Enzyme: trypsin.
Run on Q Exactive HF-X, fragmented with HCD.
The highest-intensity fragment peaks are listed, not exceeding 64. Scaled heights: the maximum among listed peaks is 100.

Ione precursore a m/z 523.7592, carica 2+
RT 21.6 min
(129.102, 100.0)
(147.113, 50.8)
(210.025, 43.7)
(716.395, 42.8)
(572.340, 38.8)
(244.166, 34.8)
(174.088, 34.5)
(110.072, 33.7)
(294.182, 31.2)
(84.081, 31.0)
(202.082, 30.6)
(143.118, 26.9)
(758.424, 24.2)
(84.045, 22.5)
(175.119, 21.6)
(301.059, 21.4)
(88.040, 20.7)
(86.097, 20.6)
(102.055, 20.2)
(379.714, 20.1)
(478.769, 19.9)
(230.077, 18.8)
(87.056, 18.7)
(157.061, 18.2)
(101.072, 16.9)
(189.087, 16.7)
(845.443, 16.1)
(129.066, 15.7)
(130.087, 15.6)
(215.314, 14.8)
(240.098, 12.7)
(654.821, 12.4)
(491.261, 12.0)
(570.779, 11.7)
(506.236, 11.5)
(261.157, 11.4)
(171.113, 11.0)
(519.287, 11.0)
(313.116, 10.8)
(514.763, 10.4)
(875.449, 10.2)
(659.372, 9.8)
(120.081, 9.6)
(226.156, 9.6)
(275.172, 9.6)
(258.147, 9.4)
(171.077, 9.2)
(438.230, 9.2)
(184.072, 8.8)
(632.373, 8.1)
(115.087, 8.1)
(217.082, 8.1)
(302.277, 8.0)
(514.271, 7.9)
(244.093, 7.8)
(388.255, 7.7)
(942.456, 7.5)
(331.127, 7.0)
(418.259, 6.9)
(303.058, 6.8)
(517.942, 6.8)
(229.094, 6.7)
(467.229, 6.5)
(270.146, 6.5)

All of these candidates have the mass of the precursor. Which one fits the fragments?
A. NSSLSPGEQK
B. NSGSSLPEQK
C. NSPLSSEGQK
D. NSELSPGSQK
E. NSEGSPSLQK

Answer: E
b and y ions with a match: 4 for A, 4 for B, 4 for C, 6 for D and 9 for E.

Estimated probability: 0.99
Explained peaks: Imm-E-18 84.045 | Imm-K-17 84.081 | Imm-L/I 86.097 | a1 87.056 | Imm-Q 101.072 | Imm-E 102.055 | y1-18 129.102 | y1-17 130.087 | y1 147.113 | a2 174.088 | b2-18 184.072 | b2 202.082 | y2-17 258.147 | y2 275.172 | b3-18 313.116 | b3 331.127 | y3 388.255 | y5 572.340 | y6 659.372 | y7 716.395 | y8 845.443